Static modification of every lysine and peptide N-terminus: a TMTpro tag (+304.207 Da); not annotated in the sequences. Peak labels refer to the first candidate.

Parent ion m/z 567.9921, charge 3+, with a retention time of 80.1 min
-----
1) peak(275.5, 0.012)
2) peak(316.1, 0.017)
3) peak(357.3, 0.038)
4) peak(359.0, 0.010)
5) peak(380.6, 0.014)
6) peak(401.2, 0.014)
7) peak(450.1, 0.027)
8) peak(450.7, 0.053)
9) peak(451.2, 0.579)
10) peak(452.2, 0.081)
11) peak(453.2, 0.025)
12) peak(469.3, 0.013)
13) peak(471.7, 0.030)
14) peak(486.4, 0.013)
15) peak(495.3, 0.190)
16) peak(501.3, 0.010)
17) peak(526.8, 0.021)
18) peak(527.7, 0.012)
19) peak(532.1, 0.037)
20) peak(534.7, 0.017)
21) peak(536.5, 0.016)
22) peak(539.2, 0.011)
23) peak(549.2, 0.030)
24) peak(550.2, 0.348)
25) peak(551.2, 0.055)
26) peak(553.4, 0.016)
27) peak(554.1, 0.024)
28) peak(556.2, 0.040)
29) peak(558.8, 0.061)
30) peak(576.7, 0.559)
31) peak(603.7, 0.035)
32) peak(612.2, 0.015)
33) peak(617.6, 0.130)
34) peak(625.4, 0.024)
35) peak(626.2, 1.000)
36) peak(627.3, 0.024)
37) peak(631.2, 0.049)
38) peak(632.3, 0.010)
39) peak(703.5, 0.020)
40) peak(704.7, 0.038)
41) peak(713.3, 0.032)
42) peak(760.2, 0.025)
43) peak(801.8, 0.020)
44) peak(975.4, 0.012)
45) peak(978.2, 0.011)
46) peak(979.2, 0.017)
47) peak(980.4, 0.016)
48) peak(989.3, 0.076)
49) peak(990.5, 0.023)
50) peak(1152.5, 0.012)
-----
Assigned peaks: [(357.3, "y3^2"), (451.2, "y1"), (452.2, "y1 M+1"), (471.7, "y5^2"), (495.3, "b6^2"), (550.2, "y2"), (551.2, "y2 M+1"), (576.7, "b7^2"), (617.6, "b8-H2O^2 or b8-NH3^2"), (626.2, "b8^2"), (631.2, "b3"), (632.3, "b3 M+1"), (713.3, "y3"), (760.2, "b4"), (989.3, "b6"), (990.5, "b6 M+1")]
Putative IDs:
1. QVVENDYVK - 99%
Explained intensity: 81%
Backbone bonds with an ion: 5 of 8
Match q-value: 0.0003
Neutral mass: 1700.954 Da
Stretches of unproven order: Q1-V3, N5-D6

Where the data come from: The sample is from Bacillus phage SPO1. Sample details: material: phage-infected cell lysate; extract: soluble protein after heat treatment (PISA); multiplexed conditions: buffer control, 3′3′-cGAMP 200 µM, 3′3′-cGG 200 µM; heat gradient 48–58 °C. The digesting enzyme was trypsin. Mass spectrometer: Orbitrap Eclipse. Fragmentation method: CID. The fragment scans are low resolution (about ±0.5 m/z).